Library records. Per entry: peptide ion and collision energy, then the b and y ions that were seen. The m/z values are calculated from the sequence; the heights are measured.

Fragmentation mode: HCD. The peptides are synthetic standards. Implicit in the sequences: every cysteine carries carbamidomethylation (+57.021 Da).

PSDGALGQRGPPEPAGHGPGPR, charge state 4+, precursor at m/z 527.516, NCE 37
[175.119, 23](y1) [185.092, 41](b2) [272.172, 48](y2) [310.667, 30](y6 2+)
[339.178, 17](y7 2+) [423.222, 83](y9 2+) [426.246, 44](y4) [470.236, 47](b10 2+)
[483.267, 93](y5) [518.762, 30](b11 2+) [584.797, 18](y12 2+) [631.810, 19](b13 2+)
[677.348, 56](y7) [748.385, 44](y8) [755.387, 21](y15 2+) [783.898, 100](y16 2+)
[840.440, 53](y17 2+) [845.438, 97](y9) [904.469, 25](y19 2+)

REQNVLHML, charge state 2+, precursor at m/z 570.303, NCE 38
[132.102, 2](y1) [263.142, 5](y2) [264.630, 3](b4 2+) [314.164, 5](b5 2+)
[400.201, 7](y3) [414.210, 3](b3) [439.236, 13](b7 2+) [504.756, 2](b8 2+)
[528.253, 25](b4) [627.321, 37](b5) [740.405, 100](b6) [877.464, 10](b7)

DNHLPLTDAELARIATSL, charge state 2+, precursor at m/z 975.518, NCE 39
[110.071, 41](imm(H)) [132.102, 1](y1) [219.134, 1](y2) [367.136, 100](b3)
[480.220, 9](b4) [660.404, 2](y6) [731.441, 3](y7) [844.525, 5](y8)
[973.568, 1](y9) [1044.605, 20](y10) [1159.632, 3](y11) [1260.679, 4](y12)
[1373.763, 2](y13) [1470.816, 18](y14)

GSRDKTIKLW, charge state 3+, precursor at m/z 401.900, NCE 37
[145.061, 15](b2) [151.085, 11](b3 2+) [205.097, 98](y1) [208.598, 2](b4 2+)
[272.646, 4](b5 2+) [280.184, 2](y4 2+) [301.162, 53](b3) [318.181, 61](y2)
[323.169, 43](b6 2+) [379.711, 5](b7 2+) [416.189, 92](b4) [443.759, 16](b8 2+)
[446.276, 57](y3) [500.301, 9](b9 2+) [544.284, 100](b5) [559.360, 14](y4)
[645.331, 26](b6) [660.408, 2](y5) [758.416, 29](b7) [886.510, 7](b8)

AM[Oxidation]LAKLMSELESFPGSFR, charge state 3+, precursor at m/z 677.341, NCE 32
[175.119, 6](y1) [219.080, 17](b2) [282.150, 31](y5 2+) [322.187, 2](y2)
[332.164, 6](b3) [355.685, 3](y6 2+) [403.201, 5](b4) [409.219, 3](y3)
[431.730, 2](b8 2+) [466.241, 11](y4) [496.251, 8](b9 2+) [531.296, 4](b5)
[552.793, 4](b10 2+) [563.294, 100](y5) [617.315, 1](b11 2+) [644.380, 6](b6)
[710.362, 15](y6) [775.420, 6](b7) [797.394, 40](y7) [814.411, 2](y14 2+)
[849.930, 1](y15 2+) [862.453, 3](b8) [926.437, 19](y8) [991.495, 17](b9)
[1039.521, 7](y9) [1104.579, 4](b10) [1255.595, 1](y11) [1386.636, 1](y12)

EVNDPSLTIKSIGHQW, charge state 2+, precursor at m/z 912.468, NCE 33
[205.097, 11](y1) [229.118, 66](b2) [333.156, 51](y2) [343.161, 19](b3)
[458.188, 33](b4) [470.215, 46](y3) [527.236, 61](y4) [535.293, 3](y9 2+)
[555.241, 3](b5) [591.835, 7](y10 2+) [635.351, 9](y11 2+) [640.320, 25](y5)
[642.273, 6](b6) [683.878, 100](y12 2+) [727.352, 67](y6) [741.391, 12](y13 2+)
[746.394, 11](b14 2+) [755.357, 9](b7) [798.412, 13](y14 2+) [810.423, 16](b15 2+)
[855.447, 75](y7) [968.531, 37](y8) [1069.579, 63](y9) [1182.663, 18](y10)
[1184.616, 5](b11) [1269.695, 21](y11) [1354.721, 4](b13) [1366.748, 83](y12)
[1481.775, 9](y13) [1491.780, 10](b14) [1595.818, 8](y14)

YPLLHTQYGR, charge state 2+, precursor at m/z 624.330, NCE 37
[175.119, 29](y1) [232.140, 6](y2) [261.123, 37](b2) [374.207, 10](b3)
[381.188, 27](y6 2+) [395.204, 6](y3) [523.262, 18](y4) [542.799, 26](y9 2+)
[624.310, 100](y5) [761.369, 93](y6) [874.453, 55](y7) [987.537, 50](y8)

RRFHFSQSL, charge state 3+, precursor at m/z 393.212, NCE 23
[110.071, 1](imm(H)) [132.102, 28](y1) [219.134, 17](y2) [299.172, 4](b4 2+)
[372.706, 5](b5 2+) [416.222, 17](b6 2+) [480.252, 100](b7 2+) [523.768, 79](b8 2+)
[581.293, 1](y5)

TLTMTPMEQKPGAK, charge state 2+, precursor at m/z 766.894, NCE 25
[215.139, 13](b2) [316.187, 15](b3) [372.224, 23](y4) [493.260, 11](y9 2+)
[543.784, 12](y10 2+) [548.275, 5](b5) [609.305, 4](y11 2+) [659.828, 39](y12 2+)
[985.514, 100](y9) [1086.561, 27](y10) [1217.602, 9](y11) [1318.649, 15](y12)

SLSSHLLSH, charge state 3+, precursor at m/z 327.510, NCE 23
[156.077, 27](y1) [201.123, 10](b2) [243.109, 11](y2) [303.672, 34](y5 2+)
[347.188, 11](y6 2+) [356.193, 9](y3) [390.704, 100](y7 2+) [447.246, 13](y8 2+)
[469.277, 16](y4) [606.336, 5](y5) [625.330, 4](b6) [693.368, 1](y6)
[780.400, 1](y7)

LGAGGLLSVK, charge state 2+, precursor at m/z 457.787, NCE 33
[147.113, 12](y1) [171.113, 51](b2) [242.150, 8](b3) [246.181, 5](y2)
[299.171, 4](b4) [333.213, 20](y3) [337.216, 1](y7 2+) [356.193, 5](b5)
[372.734, 1](y8 2+) [446.297, 13](y4) [469.277, 4](b6) [559.381, 4](y5)
[616.403, 12](y6) [673.424, 45](y7) [744.461, 40](y8) [801.483, 100](y9)

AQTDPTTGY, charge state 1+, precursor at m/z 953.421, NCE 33
[182.081, 16](y1) [200.103, 58](b2) [239.103, 15](y2) [301.151, 10](b3)
[340.150, 38](y3) [416.178, 17](b4) [441.198, 12](y4) [513.230, 4](b5)
[538.251, 100](y5) [614.278, 6](b6) [653.278, 6](y6) [715.326, 5](b7)
[754.325, 3](y7) [772.347, 3](b8) [882.384, 1](y8)

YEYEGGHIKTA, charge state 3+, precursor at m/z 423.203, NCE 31
[191.103, 85](y2) [285.174, 16](y5 2+) [293.113, 100](b2) [319.198, 70](y3)
[342.195, 36](y7 2+) [406.717, 14](y8 2+) [432.282, 20](y4) [488.248, 25](y9 2+)
[569.341, 16](y5) [626.362, 12](y6) [683.383, 89](y7) [812.426, 66](y8)
[975.489, 9](y9)

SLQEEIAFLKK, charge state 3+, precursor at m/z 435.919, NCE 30
[147.113, 42](y1) [201.123, 50](b2) [268.184, 10](y4 2+) [275.208, 50](y2)
[303.702, 15](y5 2+) [329.182, 8](b3) [360.244, 9](y6 2+) [388.292, 42](y3)
[424.766, 6](y7 2+) [458.225, 8](b4) [489.287, 11](y8 2+) [535.360, 63](y4)
[587.267, 13](b5) [606.397, 100](y5) [609.858, 3](y10 2+) [719.481, 28](y6)
[848.524, 25](y7) [977.567, 13](y8)